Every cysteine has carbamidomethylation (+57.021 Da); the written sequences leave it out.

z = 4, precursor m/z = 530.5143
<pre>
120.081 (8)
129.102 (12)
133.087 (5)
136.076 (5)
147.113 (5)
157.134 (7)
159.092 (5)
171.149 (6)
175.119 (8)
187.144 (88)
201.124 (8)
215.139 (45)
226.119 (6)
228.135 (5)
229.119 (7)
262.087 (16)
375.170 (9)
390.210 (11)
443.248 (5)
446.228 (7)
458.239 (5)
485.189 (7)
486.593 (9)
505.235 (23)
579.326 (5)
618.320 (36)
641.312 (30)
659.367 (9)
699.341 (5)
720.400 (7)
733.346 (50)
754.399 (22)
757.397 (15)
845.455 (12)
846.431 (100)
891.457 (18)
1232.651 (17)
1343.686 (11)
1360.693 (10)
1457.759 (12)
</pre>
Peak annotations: 641.312 [y6+]; 754.399 [y7+]; 891.457 [y8+]; 1232.651 [y11+]; 262.087 [b2+]; 1457.759 [y13+]; 1343.686 [y12-NH3+]; 1360.693 [y12+]; 486.593 [y13+++]; 375.170 [b3+]; 175.119 [y1+]; 446.228 [y8++]
Peptide call: M[Oxidation]NLASEPQEVLHIGSAHNR 99%
PTMs: oxidation on M1
Formula: C88H143N29O30S
Error: +0.2 ppm
Intensity explained: 25%
Neutral mass: 2118.028 Da
Probably mixed in: TLLDIDNTR/2 at m/z 530.79, with 215.139 [b2+]; 390.210 [y3+]; 443.248 [b4+]; 505.235 [y4+]; 618.320 [y5+]; 733.346 [y6+]; 846.431 [y7+]

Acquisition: Sample from Homo sapiens. Enzyme used for proteolysis: trypsin.